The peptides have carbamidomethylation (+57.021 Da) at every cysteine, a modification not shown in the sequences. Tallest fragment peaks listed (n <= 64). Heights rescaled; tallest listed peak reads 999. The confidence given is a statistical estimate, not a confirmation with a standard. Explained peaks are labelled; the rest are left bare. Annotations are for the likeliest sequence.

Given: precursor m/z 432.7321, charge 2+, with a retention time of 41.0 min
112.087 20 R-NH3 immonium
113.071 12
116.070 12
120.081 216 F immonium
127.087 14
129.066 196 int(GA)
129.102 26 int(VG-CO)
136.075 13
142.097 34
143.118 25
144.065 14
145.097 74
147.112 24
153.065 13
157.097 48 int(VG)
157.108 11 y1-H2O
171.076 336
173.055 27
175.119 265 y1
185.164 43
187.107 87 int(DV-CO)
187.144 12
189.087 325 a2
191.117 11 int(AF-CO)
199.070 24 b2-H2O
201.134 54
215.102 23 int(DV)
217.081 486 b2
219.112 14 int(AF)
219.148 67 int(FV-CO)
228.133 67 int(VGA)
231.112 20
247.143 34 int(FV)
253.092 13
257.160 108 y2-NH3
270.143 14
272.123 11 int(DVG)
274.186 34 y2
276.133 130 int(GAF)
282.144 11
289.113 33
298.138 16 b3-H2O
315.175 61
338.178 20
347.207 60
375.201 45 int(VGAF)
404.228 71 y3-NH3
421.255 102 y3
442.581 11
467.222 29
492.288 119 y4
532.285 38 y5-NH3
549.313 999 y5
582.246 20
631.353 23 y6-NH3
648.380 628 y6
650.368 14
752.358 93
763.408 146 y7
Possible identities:
#1 TDVGAFVR	almost certain
Modified residues: none; Calculated monoisotopic mass: 863.4501 Da; Explained intensity: 80%; Bond coverage: 7 of 7; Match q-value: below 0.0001; Neutral mass: 863.450 Da; Order not fixed by the main ion series: none

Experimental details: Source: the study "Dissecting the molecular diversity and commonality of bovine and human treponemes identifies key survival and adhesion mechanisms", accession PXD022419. Sample details: material: cell pellet. Protease used: trypsin. Mass spectrometer: Q Exactive.